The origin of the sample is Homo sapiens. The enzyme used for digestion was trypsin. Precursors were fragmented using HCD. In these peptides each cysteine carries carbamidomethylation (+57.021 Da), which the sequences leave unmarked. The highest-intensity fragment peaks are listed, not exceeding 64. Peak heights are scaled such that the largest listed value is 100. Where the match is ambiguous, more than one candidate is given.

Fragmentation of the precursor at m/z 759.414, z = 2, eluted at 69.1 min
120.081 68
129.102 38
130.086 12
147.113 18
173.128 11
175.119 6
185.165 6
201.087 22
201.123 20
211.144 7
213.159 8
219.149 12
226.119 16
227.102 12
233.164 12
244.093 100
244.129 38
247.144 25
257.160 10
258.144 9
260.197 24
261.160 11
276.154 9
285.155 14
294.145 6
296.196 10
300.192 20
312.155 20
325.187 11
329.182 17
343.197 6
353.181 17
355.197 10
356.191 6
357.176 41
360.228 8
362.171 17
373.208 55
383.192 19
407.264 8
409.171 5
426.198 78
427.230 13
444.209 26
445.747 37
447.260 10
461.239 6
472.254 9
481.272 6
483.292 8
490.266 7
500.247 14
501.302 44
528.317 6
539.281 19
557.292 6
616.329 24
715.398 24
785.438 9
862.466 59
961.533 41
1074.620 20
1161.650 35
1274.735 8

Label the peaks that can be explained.
- immonium F, 120.081
- y1-H2O, 129.102
- y1-NH3, 130.086
- y1, 147.113
- LS-CO internal, 173.128
- LV-CO internal, 185.165
- LS internal, 201.123
- LV internal, 213.159
- VF-CO internal, 219.149
- PE internal, 227.102
- b2, 244.093
- DK internal, 244.129
- VF internal, 247.144
- y2-H2O, 258.144
- y2, 276.154
- SLV internal, 300.192
- a3, 329.182
- VDK internal, 343.197
- y3-H2O, 355.197
- b3, 357.176
- LVF internal, 360.228
- FVD internal, 362.171
- y3, 373.208
- b4-H2O, 426.198
- b4, 444.209
- SLVF internal, 447.260
- VFVD internal, 461.239
- y8^2, 481.272
- y4-H2O, 483.292
- FVDK internal, 490.266
- y4, 501.302
- b5-H2O, 539.281
- b5, 557.292
- y5, 616.329
- y6, 715.398
- y7, 862.466
- y8, 961.533
- y9, 1074.620
- y10, 1161.650
- y11, 1274.735

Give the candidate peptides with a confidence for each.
{"[Carbamyl]-AELSLVFVDKPEK": "99%"}

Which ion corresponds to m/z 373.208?
Ion: y3. m/z: 373.208. Corresponds to the last 3 residues (PEK), charge 1+.

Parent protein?
Long-chain-fatty-acid--CoA ligase 1 (ACSL1, P33121), residues 193 to 205.

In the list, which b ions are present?
b2, b3, b4 and b5.